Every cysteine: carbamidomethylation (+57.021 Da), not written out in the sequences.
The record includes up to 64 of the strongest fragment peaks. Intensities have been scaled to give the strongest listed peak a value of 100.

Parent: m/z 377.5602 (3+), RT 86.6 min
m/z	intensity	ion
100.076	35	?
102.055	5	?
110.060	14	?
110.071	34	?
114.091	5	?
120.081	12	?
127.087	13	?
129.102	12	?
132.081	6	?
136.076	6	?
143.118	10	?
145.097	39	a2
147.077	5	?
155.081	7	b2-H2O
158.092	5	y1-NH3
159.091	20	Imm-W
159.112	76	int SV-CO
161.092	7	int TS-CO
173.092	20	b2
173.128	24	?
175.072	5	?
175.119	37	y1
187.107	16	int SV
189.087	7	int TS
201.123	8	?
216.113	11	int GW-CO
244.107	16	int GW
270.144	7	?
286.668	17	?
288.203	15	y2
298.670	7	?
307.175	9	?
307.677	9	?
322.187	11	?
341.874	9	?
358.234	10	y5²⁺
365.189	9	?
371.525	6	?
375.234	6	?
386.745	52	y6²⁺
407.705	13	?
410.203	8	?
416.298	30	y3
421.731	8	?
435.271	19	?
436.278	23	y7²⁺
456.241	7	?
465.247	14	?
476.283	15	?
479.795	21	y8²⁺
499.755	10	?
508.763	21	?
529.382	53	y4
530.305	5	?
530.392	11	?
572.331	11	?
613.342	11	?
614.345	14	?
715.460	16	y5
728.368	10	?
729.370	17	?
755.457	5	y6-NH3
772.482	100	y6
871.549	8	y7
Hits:
1. ATSVGWLKLR	near certain, 99%
PTMs: none | Theoretical neutral mass: 1129.6608 Da | Mass error: -1.8 ppm | Explained intensity: 55% | Cleavages seen: 8 of 9 | Protein's organism: Mus musculus | Precursor neutral mass: 1129.659 Da | Order taken from the database: A1-T2

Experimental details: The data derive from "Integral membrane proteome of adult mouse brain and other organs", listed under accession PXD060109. Sample: Mus musculus. Sample conditions: genotype: wild type; material: kidney; extract: integral membrane fraction (carbonate-extracted); time: adult. Cleavage enzyme: trypsin.